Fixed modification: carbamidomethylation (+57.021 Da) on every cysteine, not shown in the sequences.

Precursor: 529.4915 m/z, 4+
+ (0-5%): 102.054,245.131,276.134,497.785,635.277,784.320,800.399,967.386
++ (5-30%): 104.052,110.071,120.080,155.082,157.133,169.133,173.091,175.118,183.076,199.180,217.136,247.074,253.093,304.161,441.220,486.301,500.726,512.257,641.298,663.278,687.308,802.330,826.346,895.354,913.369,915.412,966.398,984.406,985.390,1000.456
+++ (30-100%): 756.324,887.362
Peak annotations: a1 102.054, imm M 104.052, imm H 110.071, a2 173.091, y1 175.118, b2-H2O 183.076, internal IM-CO 217.136, internal IM 245.131, internal MD 247.074, internal DH 253.093, y2 304.161, y3 441.220, y8++ 500.726, y4 512.257, y5 641.298, b6-H2O 663.278, y6 756.324, y7 887.362, b8-H2O 913.369, b9-H2O 984.406, y8 1000.456
Leading candidate: EADLDHYSAIIMDEAHER
Confidence: highly likely, 90%
Runners-up: none in contention
Error: -0.3 ppm
Intensity explained: 74%
Bond coverage: 8 of 17
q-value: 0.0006
Measured neutral mass: 2113.937 Da
Order not shown by the fragments: E1-I10

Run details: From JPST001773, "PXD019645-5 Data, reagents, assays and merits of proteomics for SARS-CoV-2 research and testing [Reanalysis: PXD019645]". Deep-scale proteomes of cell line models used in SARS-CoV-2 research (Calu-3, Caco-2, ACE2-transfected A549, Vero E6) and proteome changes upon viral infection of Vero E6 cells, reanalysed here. Proteolysis: trypsin. Data acquired on Orbitrap Fusion Lumos.